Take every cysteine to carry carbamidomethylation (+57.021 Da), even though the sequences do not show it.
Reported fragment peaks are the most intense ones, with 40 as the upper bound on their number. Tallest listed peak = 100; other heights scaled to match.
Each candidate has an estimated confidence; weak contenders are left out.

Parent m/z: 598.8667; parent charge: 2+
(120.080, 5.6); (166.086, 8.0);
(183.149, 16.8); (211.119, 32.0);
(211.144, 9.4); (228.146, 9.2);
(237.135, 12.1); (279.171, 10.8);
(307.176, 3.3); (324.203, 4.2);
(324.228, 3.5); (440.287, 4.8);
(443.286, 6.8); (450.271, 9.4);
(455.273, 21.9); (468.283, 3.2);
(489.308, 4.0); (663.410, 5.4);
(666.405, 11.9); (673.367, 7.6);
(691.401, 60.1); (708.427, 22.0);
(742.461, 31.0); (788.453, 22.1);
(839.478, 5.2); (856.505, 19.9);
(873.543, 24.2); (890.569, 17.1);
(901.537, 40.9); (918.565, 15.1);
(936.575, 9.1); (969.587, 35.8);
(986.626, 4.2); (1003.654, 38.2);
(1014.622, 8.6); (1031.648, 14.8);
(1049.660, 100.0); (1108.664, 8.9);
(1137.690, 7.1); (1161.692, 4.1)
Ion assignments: 120.080 is immonium F, 166.086 is y1, 183.149 is internal PI-CO, 211.119 is b2-NH3, 211.144 is internal PI, 228.146 is b2, 279.171 is y2, 324.203 is b3-NH3, 324.228 is internal PII, 455.273 is b4, 489.308 is y4, 691.401 is b6-NH3, 708.427 is b6, 742.461 is y6, 788.453 is b7-NH3, 839.478 is y7-NH3, 856.505 is y7, 890.569 is a8, 901.537 is b8-NH3, 918.565 is b8, 969.587 is y8, 1003.654 is a9, 1014.622 is b9-NH3, 1031.648 is b9, 1108.664 is y9-NH3
Peptide matches:
1. ARLNPRPIIF (0.99)
Formula: C56H93N17O12 | Calculated mass: 1195.7190 Da | Protein: Malic enzyme (men-1, Q9U296) | Protein positions: 434-443 | Observed mass: 1195.719 Da | Cleavage: one end was not made by the enzyme | Order not shown by the fragments: A1-R2, P5-R6, P7-I8

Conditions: Species: Caenorhabditis elegans. Experimental condition: strain: syp-4::ha(ie29); gfp::cosa-1(meIs8); genotype: HA-tagged SYP-4, GFP-tagged COSA-1; material: meiotic nuclei from germline; time: young adult (48 hours after L1); medium: peptone-enriched nematode growth medium with E. coli OP50; treatment: bait: anti-HA antibody (SYP-4::HA); extract: anti-HA immunoprecipitation, in-gel digestion. Digestion of the proteins employed chymotrypsin.